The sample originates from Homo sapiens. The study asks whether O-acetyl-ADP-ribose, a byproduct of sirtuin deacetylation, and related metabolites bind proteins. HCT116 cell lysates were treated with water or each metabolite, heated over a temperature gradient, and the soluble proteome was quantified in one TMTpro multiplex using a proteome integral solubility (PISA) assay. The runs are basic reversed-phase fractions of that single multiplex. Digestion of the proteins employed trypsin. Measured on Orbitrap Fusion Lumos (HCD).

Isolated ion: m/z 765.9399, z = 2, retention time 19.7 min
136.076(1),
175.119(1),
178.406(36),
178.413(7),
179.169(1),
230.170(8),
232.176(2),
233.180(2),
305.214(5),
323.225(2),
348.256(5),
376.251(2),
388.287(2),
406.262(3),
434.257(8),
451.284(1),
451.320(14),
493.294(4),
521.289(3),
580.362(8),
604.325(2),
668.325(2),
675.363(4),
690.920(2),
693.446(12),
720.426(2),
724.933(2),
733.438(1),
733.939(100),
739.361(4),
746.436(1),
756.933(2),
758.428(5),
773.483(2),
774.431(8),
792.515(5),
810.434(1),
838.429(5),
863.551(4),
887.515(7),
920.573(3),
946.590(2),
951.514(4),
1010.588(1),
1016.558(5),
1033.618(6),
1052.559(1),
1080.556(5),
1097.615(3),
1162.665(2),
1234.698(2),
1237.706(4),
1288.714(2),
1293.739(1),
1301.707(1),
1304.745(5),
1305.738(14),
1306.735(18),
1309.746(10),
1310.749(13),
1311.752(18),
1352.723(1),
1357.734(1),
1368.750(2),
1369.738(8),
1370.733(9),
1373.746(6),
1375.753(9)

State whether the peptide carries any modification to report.
Yes, this peptide carries a TMTpro tag on the N-terminus, oxidation on M3 and a TMTpro tag on K8.

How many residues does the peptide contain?
Residues: 8.

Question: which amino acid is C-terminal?
K, lysine.

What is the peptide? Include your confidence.
[+304.2071]-ESM[+15.9949]AVLEK[+304.2071]
Conf.: very high, 99%

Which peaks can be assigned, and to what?
tag ion 305.21; a1 406.26; b1 434.26; y1 451.32; a2 493.29; b2 521.29; y2 580.36; b3-CH4SO 604.33; b3 668.33; b4-CH4SO 675.36; y3 693.45; precursor-CH4SO++ 733.94; b4 739.36; precursor-H2O++ 756.93; b5-CH4SO 774.43; y4 792.52; a5 810.43; b5 838.43; y5 863.55; b6-CH4SO 887.52; y6-CH4SO 946.59; b6 951.51; y6 1010.59; b7-CH4SO 1016.56; y7-CH4SO 1033.62; a7 1052.56; b7 1080.56; y7 1097.62

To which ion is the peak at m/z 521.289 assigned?
The signal at m/z 521.289 is annotated b2: the first 2 residues (ES), charge 1+.

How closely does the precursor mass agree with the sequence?
m/z (calc) = 765.9383; error = +2.1 ppm.

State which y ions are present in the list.
y1, y2, y3, y4, y5, y6 and y7.